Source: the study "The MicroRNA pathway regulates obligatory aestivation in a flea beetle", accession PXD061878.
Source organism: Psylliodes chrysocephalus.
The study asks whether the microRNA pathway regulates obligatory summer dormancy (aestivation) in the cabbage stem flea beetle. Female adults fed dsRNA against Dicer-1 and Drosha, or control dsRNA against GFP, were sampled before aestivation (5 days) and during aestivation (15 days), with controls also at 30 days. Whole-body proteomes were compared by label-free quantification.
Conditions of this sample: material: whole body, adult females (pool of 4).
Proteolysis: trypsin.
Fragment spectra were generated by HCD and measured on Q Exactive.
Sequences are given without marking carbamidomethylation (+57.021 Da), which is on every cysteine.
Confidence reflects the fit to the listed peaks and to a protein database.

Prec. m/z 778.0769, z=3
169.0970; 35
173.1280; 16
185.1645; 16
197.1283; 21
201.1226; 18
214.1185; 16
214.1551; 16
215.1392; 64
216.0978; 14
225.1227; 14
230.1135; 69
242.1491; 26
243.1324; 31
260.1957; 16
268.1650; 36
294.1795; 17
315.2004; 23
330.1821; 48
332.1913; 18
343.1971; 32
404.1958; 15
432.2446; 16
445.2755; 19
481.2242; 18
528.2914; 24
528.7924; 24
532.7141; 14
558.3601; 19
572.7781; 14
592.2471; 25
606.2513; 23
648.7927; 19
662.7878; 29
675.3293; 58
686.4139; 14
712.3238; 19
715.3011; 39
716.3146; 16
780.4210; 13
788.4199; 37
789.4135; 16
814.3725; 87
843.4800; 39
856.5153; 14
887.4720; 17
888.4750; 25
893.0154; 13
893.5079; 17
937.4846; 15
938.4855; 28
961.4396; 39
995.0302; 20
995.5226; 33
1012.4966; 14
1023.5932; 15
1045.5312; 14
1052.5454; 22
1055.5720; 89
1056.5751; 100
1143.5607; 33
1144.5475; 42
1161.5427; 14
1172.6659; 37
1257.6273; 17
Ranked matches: none found
Precursor neutral mass: 2331.209 Da